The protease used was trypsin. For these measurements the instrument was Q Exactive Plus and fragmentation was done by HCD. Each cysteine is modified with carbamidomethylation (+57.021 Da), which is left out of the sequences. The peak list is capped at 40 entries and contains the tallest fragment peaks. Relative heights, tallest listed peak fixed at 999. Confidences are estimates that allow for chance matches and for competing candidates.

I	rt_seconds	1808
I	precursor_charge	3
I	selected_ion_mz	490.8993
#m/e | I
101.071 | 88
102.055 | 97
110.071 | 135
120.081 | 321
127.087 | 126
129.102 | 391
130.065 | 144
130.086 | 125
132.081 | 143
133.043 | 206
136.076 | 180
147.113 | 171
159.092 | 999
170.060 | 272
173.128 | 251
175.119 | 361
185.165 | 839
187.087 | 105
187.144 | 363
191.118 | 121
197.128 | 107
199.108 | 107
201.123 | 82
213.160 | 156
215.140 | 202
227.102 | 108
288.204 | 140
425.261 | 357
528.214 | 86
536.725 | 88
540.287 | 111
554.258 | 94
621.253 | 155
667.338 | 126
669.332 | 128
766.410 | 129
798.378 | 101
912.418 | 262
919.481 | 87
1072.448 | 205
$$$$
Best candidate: LVWCNEEDHLR
How sure: fair, 80%
Close rivals: LVWCNEEDHIR, speculative, 15%
Neutral mass: 1469.676 Da
Peak labels for the leading candidate: 159.09 -> immonium W | 185.17 -> a2 | 175.12 -> y1 | 425.26 -> y3 | 912.42 -> y7 | 133.04 -> immonium C(cam) | 1072.45 -> y8 | 213.16 -> b2 | 621.25 -> y9-NH3++ | 288.20 -> y2 | 110.07 -> immonium H | 669.33 -> y5 | 540.29 -> y4 | 798.38 -> y6 | 102.06 -> immonium E | 536.73 -> y8++ | 528.21 -> y8-NH3++